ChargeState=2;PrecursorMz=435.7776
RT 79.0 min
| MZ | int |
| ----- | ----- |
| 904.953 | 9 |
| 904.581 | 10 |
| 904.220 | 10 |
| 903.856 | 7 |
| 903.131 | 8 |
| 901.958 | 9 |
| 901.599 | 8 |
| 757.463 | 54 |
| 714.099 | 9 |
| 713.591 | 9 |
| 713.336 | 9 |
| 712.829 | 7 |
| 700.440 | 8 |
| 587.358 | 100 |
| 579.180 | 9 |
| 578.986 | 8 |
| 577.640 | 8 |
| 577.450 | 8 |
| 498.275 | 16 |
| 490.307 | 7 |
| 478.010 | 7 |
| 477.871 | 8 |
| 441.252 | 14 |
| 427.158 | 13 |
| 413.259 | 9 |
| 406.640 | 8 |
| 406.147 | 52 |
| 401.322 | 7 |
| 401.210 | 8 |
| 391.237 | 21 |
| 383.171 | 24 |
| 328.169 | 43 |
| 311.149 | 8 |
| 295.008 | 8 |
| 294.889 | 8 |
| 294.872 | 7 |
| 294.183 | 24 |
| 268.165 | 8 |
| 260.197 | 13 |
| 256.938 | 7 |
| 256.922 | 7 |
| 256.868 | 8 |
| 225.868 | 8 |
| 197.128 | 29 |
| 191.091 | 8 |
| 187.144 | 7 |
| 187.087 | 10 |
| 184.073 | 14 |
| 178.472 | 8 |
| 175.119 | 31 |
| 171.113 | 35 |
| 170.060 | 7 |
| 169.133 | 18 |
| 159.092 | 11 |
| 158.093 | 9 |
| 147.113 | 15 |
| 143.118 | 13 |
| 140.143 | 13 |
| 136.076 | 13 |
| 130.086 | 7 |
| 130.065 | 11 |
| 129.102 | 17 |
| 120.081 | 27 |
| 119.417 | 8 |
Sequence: IGLPVMIK
Match probability: 99%
Other candidates: none
Mods: none
Molecular formula: C41H75N9O9S
Precursor error: -0.2 ppm
Backbone bonds with an ion: 7 of 7
Observed mass: 869.541 Da
Order taken from the database: none
Ion assignments: 147.113 is y1; 260.197 is y2; 391.237 is y3; 490.307 is y4; 587.358 is y5; 294.183 is y5²⁺; 700.440 is y6; 757.463 is y7; 171.113 is b2; 129.102 is y1-H2O; 130.086 is y1-NH3; 143.118 is a2; 268.165 is internal GLP; 328.169 is internal PVM; 441.252 is internal LPVM

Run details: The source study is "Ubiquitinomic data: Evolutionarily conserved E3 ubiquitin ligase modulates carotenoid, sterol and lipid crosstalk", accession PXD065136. Biological source: Phaffia rhodozyma. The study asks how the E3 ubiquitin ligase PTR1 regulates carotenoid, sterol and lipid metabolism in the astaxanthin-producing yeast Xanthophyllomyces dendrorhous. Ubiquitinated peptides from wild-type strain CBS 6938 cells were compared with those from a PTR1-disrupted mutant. Conditions of this sample: strain: CBS 6938; material: cells; time: 12 h culture; extract: K-ε-GG ubiquitin remnant peptide enrichment. Proteolysis was carried out with trypsin. Measured on Q Exactive HF-X (HCD).